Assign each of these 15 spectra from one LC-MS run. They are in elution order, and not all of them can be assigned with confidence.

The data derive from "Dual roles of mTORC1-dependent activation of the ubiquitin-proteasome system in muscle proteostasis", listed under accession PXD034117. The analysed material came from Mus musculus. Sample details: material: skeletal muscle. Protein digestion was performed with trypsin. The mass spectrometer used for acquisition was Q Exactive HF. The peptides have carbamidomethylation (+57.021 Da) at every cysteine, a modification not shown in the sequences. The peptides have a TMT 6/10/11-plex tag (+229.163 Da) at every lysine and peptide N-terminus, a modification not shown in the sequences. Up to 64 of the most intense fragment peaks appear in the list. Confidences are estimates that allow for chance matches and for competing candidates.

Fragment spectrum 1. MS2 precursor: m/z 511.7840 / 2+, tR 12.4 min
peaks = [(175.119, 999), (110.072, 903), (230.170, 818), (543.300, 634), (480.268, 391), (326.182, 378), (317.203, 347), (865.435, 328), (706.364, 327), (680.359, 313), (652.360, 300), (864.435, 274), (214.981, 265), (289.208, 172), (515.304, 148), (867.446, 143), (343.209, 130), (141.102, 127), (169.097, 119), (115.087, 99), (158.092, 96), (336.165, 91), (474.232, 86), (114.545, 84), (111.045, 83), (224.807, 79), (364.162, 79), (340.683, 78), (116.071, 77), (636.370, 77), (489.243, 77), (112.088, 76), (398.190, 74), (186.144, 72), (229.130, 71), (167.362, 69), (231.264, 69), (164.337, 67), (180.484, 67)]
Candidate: SPEHPAR, probability 0.50 / something unlisted, probability 0.50
Ions assigned:
  175.12 y1
  110.07 Imm-H
  230.17 whole tag
  543.30 b3
  480.27 y4
  326.18 y3-NH3
  317.20 b1
  706.36 y6
  680.36 b4
  652.36 a4
  289.21 a1
  515.30 a3
  343.21 y3
  141.10 int PA-CO
  169.10 int PA
  158.09 y1-NH3
  364.16 int PEH
  340.68 b4²⁺
  112.09 Imm-R-NH3
  229.13 y2-NH3

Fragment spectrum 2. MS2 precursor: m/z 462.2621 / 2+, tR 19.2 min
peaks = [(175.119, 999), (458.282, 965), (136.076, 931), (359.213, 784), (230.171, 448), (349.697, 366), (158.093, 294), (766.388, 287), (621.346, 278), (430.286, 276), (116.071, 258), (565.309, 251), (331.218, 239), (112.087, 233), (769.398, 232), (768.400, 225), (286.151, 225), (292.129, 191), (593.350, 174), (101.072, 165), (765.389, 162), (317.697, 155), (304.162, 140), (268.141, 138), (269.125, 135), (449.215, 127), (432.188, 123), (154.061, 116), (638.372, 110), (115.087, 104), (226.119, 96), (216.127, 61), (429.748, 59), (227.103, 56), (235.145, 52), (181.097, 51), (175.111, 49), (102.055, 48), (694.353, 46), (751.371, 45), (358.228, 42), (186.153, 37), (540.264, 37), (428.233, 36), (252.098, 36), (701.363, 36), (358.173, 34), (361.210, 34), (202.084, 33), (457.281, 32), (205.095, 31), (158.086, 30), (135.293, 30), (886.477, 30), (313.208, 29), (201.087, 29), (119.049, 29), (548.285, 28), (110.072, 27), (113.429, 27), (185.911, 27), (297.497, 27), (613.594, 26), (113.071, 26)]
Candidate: unidentified

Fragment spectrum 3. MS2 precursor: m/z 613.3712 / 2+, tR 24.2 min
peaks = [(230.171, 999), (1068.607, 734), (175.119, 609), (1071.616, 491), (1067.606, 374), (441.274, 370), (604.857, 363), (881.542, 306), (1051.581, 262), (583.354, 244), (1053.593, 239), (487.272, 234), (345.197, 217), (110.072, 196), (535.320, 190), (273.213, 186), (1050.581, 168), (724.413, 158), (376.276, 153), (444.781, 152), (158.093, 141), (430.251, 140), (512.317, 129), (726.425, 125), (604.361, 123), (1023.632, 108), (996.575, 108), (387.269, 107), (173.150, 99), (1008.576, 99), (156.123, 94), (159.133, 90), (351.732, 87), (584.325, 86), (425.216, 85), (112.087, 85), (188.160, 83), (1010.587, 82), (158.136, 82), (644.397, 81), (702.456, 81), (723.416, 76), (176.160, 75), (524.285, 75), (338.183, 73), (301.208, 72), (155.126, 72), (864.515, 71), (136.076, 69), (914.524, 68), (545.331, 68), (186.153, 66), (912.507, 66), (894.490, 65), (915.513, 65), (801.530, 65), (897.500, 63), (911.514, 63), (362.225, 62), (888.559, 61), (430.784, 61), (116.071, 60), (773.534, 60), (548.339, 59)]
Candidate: unidentified

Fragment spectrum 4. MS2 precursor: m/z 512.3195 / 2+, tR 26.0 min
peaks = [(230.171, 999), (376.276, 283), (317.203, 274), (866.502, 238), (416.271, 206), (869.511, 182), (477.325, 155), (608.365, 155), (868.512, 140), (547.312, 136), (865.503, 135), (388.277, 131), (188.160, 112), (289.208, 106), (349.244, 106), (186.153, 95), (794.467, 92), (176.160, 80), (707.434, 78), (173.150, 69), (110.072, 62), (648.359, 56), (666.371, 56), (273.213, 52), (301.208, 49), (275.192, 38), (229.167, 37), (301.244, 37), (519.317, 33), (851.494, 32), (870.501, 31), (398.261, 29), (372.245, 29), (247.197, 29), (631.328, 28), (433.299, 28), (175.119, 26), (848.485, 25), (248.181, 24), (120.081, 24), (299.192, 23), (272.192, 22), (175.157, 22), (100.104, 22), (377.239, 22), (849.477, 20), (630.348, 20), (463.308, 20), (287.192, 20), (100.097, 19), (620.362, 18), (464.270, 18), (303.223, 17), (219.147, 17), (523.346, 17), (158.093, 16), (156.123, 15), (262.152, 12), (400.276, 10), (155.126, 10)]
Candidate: no reliable match

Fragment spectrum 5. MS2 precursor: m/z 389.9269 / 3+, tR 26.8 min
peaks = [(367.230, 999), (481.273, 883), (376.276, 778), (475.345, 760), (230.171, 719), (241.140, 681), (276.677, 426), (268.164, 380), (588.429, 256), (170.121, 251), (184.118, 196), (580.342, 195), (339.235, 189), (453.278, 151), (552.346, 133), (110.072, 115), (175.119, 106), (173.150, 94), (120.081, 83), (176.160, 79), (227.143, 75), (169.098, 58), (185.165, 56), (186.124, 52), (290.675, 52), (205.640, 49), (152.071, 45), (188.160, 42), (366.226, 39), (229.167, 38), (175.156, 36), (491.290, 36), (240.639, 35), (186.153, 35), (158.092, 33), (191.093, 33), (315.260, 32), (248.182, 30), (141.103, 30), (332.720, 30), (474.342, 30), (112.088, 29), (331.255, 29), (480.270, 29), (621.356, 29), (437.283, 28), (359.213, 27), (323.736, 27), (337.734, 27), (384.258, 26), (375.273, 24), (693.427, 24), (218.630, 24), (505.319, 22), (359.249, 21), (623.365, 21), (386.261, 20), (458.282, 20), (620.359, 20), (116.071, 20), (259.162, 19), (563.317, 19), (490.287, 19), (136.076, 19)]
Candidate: GVHGLVK, probability 0.40 / something unlisted, probability 0.60
Ions assigned:
  376.28 y1
  475.35 y2
  230.17 whole tag
  588.43 y3
  580.34 b4
  552.35 a4
  110.07 Imm-H
  290.68 b4²⁺
  693.43 b5
  359.25 y1-NH3
  386.26 b2

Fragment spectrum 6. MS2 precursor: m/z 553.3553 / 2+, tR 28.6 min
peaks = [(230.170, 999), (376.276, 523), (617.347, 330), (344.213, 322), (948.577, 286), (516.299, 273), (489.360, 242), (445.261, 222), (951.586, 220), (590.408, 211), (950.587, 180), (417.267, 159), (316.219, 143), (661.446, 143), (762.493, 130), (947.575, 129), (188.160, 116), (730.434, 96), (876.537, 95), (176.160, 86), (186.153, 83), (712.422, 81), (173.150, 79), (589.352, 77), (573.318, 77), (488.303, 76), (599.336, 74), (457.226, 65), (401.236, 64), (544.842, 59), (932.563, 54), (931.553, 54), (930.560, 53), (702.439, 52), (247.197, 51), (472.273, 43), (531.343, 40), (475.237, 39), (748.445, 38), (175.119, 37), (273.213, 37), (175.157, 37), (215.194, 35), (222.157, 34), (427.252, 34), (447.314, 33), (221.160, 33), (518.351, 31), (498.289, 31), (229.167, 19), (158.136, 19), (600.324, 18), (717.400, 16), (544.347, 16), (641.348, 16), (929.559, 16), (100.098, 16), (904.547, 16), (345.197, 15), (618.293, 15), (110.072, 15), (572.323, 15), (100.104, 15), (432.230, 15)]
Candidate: no confident match

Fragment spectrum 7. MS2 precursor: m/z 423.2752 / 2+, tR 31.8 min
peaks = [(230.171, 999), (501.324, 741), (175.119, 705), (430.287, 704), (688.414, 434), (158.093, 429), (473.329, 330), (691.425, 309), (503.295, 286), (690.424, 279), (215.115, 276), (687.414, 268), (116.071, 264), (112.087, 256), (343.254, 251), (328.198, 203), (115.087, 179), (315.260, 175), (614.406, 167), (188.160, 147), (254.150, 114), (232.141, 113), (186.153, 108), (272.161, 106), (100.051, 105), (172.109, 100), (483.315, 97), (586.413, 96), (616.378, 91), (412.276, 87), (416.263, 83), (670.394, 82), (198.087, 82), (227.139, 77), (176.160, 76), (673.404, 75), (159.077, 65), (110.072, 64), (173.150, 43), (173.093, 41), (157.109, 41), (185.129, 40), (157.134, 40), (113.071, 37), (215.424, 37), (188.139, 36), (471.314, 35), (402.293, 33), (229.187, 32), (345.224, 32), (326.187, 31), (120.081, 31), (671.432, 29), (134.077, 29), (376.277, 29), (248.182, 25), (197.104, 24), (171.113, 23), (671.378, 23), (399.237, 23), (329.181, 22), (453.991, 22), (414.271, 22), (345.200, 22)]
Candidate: no confident match

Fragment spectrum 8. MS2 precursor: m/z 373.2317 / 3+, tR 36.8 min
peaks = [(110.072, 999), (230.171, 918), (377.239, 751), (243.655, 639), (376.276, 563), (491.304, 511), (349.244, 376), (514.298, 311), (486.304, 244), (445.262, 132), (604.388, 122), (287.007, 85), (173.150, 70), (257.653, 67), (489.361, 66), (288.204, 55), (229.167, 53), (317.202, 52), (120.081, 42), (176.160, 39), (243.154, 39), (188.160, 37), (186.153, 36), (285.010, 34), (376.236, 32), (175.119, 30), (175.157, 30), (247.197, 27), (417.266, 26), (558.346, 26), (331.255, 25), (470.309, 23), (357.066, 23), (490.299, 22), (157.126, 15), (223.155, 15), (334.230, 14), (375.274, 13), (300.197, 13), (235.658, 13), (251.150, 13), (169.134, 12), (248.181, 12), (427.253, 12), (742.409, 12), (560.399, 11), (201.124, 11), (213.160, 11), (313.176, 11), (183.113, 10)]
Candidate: unknown

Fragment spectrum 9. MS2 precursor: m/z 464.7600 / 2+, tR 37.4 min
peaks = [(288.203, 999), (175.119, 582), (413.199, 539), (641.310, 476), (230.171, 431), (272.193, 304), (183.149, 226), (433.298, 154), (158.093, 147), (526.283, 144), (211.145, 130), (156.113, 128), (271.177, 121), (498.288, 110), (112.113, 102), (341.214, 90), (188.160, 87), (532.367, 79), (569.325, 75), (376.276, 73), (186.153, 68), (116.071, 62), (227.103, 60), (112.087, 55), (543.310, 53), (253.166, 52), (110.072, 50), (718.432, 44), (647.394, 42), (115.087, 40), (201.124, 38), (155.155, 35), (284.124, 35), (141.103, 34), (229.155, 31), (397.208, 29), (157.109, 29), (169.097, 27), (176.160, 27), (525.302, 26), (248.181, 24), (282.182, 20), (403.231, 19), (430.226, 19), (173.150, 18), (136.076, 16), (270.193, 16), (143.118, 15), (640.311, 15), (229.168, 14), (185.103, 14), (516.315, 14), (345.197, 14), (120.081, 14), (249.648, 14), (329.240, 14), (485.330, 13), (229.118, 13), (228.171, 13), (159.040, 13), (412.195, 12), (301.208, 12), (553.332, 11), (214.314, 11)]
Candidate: unassigned

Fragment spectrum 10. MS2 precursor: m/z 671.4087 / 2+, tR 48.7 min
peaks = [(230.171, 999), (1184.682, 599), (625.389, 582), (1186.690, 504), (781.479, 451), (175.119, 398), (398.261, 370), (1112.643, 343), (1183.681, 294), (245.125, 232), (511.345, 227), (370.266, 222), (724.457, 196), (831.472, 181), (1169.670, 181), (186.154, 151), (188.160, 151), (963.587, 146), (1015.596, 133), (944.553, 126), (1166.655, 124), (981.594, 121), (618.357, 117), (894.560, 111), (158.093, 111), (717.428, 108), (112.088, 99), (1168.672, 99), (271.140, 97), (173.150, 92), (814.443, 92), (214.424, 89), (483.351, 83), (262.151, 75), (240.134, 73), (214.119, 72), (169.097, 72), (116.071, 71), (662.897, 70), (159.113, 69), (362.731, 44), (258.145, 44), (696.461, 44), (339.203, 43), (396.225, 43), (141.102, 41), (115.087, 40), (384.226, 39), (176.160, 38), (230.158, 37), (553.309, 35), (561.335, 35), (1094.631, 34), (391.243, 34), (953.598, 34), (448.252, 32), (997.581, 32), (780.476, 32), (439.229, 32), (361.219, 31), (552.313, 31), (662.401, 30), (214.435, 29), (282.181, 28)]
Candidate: no peptide assigned

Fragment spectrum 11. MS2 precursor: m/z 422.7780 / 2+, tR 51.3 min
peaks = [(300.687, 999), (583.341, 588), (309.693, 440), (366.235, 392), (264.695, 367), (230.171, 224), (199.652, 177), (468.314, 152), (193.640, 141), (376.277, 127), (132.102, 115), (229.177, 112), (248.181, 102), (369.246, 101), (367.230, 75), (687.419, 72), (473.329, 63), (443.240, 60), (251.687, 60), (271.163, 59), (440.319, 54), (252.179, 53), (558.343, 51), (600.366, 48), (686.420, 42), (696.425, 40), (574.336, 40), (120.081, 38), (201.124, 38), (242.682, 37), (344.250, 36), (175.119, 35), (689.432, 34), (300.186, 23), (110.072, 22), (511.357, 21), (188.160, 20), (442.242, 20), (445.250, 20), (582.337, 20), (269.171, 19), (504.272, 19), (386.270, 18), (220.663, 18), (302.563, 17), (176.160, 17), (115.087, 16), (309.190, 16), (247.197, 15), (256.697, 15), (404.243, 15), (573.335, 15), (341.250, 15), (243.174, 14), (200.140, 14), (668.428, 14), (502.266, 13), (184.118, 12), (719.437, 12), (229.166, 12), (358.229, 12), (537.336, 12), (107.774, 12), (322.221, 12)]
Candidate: none found

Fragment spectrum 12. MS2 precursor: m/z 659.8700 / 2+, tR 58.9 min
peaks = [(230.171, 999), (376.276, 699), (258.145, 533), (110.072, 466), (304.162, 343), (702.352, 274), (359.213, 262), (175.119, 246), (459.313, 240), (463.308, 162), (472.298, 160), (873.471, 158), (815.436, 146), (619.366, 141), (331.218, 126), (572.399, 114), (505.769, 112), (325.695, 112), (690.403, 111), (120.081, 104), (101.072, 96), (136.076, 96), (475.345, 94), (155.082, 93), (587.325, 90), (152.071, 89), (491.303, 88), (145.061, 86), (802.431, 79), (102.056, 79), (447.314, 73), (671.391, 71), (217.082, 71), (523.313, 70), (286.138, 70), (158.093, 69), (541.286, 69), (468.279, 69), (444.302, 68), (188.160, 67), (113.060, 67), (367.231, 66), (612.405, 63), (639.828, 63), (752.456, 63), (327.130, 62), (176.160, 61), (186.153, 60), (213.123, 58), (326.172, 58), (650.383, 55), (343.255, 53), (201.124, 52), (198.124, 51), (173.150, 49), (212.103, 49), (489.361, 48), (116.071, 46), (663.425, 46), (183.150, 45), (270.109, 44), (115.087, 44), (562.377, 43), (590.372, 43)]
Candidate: EIFAPLDER, probability 0.75 / something unlisted, probability 0.25
Ions assigned:
  230.17 whole tag
  304.16 y2
  359.21 b1
  175.12 y1
  472.30 b2
  619.37 b3
  331.22 a1
  690.40 b4
  120.08 Imm-F
  102.06 Imm-E
  158.09 y1-NH3
  444.30 a2

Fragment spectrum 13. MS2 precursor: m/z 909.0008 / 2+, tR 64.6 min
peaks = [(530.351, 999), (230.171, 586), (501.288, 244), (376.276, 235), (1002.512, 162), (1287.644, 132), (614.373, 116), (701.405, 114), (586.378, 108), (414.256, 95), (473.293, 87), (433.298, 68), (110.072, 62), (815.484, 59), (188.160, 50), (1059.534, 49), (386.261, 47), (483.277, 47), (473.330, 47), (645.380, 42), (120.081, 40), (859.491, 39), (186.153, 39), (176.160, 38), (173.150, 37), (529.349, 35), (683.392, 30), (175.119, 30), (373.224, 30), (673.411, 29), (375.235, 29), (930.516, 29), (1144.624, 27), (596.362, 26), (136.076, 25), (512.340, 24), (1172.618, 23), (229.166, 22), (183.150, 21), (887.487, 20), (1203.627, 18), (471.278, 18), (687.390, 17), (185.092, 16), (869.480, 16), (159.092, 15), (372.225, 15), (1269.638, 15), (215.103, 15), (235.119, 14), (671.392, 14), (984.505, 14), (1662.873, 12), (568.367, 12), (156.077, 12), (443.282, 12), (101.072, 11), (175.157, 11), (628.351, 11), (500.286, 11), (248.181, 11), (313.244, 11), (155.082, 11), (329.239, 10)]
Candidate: PSSISWDGLDPGK, probability 0.90
Ions assigned:
  530.35 y3
  230.17 whole tag
  501.29 b3
  376.28 y1
  1002.51 b7
  1287.64 b10
  614.37 b4
  701.41 b5
  586.38 a4
  414.26 b2
  473.29 a3
  433.30 y2
  815.48 y6
  1059.53 b8
  386.26 a2
  483.28 b3-H2O
  645.38 y4
  859.49 a6
  683.39 b5-H2O
  673.41 a5
  930.52 y7
  1144.62 a9
  596.36 b4-H2O
  512.34 y3-H2O
  1172.62 b9
  887.49 b6
  1203.63 y9
  869.48 b6-H2O
  159.09 Imm-W
  1269.64 b10-H2O
  984.51 b7-H2O
  628.35 y4-NH3
  155.08 int PG

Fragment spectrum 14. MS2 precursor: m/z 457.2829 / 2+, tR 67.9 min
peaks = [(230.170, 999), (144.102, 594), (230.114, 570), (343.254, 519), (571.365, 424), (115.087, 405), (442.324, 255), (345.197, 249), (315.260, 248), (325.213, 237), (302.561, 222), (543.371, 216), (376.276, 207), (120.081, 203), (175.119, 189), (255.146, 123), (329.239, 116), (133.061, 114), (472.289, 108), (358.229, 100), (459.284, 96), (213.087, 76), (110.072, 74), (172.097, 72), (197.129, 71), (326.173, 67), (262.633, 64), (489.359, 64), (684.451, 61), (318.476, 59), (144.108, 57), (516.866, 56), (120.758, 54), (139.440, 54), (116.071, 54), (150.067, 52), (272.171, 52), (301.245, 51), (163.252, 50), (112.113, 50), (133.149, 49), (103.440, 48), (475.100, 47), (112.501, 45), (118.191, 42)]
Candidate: no confident match

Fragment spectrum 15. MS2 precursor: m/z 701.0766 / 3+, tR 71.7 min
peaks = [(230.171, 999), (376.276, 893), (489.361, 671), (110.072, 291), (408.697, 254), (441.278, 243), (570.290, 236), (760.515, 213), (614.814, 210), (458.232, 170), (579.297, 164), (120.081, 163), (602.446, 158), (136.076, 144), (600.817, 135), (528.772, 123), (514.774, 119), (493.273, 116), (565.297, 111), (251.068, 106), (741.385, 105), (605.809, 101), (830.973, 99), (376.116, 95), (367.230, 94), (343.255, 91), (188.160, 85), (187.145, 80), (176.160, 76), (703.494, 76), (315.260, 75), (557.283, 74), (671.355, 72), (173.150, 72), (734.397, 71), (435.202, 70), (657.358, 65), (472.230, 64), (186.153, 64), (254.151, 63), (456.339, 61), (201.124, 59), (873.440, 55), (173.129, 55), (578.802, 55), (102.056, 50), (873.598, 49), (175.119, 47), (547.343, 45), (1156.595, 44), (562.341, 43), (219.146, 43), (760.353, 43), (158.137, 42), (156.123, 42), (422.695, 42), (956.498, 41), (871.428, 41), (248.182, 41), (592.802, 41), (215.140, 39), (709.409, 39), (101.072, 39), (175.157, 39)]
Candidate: YMQVWFSGLTGLLK, probability 0.50 / something unlisted, probability 0.50
Ions assigned:
  230.17 whole tag
  376.28 y1
  489.36 y2
  760.52 y5
  120.08 Imm-F
  602.45 y3
  136.08 Imm-Y
  873.60 y6
  101.07 Imm-Q